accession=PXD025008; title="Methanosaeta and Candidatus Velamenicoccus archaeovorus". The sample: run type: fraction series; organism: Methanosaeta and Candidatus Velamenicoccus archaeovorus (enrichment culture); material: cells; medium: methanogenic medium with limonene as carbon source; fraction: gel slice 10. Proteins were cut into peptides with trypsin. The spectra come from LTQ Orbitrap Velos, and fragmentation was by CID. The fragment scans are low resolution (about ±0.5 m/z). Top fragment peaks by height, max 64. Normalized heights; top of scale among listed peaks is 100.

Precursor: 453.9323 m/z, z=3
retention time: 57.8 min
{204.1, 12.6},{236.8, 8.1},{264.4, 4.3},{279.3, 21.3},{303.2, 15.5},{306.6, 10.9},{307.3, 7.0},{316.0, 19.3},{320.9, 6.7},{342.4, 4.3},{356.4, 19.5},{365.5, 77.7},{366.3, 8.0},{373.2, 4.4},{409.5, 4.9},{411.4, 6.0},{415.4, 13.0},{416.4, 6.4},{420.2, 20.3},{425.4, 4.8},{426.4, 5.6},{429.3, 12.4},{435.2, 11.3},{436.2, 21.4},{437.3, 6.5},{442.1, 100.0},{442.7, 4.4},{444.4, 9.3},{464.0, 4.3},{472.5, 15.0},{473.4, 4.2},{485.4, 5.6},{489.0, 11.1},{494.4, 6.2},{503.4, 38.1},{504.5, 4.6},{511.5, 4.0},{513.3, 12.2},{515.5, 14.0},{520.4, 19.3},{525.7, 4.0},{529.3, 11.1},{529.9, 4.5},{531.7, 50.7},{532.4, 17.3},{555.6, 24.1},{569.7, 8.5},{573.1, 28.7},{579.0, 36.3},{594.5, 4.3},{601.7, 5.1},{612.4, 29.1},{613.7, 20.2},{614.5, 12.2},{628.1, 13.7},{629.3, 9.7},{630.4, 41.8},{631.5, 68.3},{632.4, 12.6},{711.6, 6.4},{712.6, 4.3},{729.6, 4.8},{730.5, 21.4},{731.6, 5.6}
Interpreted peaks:
- 204.1: y2
- 303.2: y3
- 503.4: y5
- 631.5: y6
- 730.5: y7
- 415.4: y8++
- 494.4: y10++
- 373.2: b4
- 630.4: b7
- 729.6: b8
- 365.5: b8++
- 429.3: b9++
- 529.3: b11++
- 579.0: b12++
- 513.3: b6-H2O
- 612.4: b7-H2O
- 356.4: b8-H2O++
- 420.2: b9-H2O++
- 520.4: b11-H2O++
- 504.5: y5 13C
- 632.4: y6 13C
- 731.6: y7 13C
Candidate: TGTIGTVVQSIVGK
P(correct): 0.99
Modifications: none
Error: -1.4 ppm
Bonds covered: 7 of 13
Observed mass: 1358.775 Da
Order taken from the database: T1-I4, G5-T6, S10-I11, G13-K14